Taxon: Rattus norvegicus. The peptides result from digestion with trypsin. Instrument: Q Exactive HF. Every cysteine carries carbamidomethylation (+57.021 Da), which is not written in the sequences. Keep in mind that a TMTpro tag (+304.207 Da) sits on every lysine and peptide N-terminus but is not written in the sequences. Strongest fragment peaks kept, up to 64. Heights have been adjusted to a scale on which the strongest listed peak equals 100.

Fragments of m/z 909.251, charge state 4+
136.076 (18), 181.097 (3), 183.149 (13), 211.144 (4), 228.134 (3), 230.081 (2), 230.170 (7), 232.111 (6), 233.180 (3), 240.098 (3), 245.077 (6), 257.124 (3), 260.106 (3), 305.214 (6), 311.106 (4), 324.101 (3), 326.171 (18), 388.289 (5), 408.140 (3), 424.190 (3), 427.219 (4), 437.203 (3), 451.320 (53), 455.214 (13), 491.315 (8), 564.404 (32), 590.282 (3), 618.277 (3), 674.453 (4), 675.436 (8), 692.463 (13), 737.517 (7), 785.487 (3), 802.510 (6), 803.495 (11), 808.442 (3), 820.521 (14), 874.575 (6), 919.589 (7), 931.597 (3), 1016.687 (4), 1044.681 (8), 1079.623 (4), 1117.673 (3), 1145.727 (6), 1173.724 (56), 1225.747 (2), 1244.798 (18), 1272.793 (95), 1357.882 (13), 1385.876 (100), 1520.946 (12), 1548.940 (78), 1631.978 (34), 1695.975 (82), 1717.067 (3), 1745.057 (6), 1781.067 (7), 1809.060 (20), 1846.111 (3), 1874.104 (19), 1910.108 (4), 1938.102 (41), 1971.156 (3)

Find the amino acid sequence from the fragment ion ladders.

The precursor has m/z 909.251 and charge 4+, which gives a neutral mass of 3632.975 Da.

Series: y; read from: C-terminus; start: water plus a proton (19.018):
y1 451.320: +432.302 = K(+304.21)
y2 564.404: +113.084 = L/I
y3 692.463: +128.059 = Q
y4 820.521: +128.058 = Q
y5 919.589: +99.068 = V
y6 1079.623: +160.034 = C(+57.02)
Remaining mass between the last y ion and MH+: 2554.36 = a stretch that the mass alone does not identify

Here is the b series, read from the N-terminus and starting from a proton (1.007):
b1 737.517: +736.510 = K(+304.21) with the terminal +304.21
b2 874.575: +137.058 = H
b3 931.597: +57.022 = G
b4 1044.681: +113.084 = L/I
b5 1173.724: +129.043 = E
b6 1272.793: +99.069 = V
b7 1385.876: +113.083 = L/I
b8 1548.940: +163.064 = Y
b9 1695.975: +147.035 = M(+15.99)
b10 1809.060: +113.085 = L/I
b11 1938.102: +129.042 = E

b 1938.102 plus y 1079.623 differs from the neutral mass plus two protons by 617.26 = a stretch that the mass alone does not identify

The steps fix KHGLEVLYM[+15.9949]LE(617.26 Da)CVQQLK, where a mass stands for residues that they leave open. Read L as L or I.

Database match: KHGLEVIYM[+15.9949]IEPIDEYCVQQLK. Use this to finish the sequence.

Gap 617.26 -> PIDEY (617.270)
Total: 3632.977 Da calculated, 3632.975 Da from the precursor.

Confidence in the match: high
Ion assignments:
136.076  immonium Y
183.149  int PI-CO
211.144  int PI
228.134  int VQ
232.111  int CV-CO
245.077  int DE
257.124  int QQ
260.106  int CV
305.214  whole tag
311.106  int YM[+15.9949]
324.101  int YC
326.171  int PID
408.140  int DEY
424.190  int IYM[+15.9949]
451.320  y1
455.214  int EPID
564.404  y2
618.277  int PIDEY
674.453  y3-H2O
675.436  y3-NH3
692.463  y3
737.517  b1
802.510  y4-H2O
803.495  y4-NH3
820.521  y4
874.575  b2
919.589  y5
931.597  b3
1016.687  a4
1044.681  b4
1079.623  y6
1145.727  a5
1173.724  b5
1244.798  a6
1272.793  b6
1357.882  a7
1385.876  b7
1520.946  a8
1548.940  b8
1631.978  b9-CH4SO
1695.975  b9
1745.057  b10-CH4SO
1781.067  a10
1809.060  b10
1874.104  b11-CH4SO
1910.108  a11
1938.102  b11
1971.156  b12-CH4SO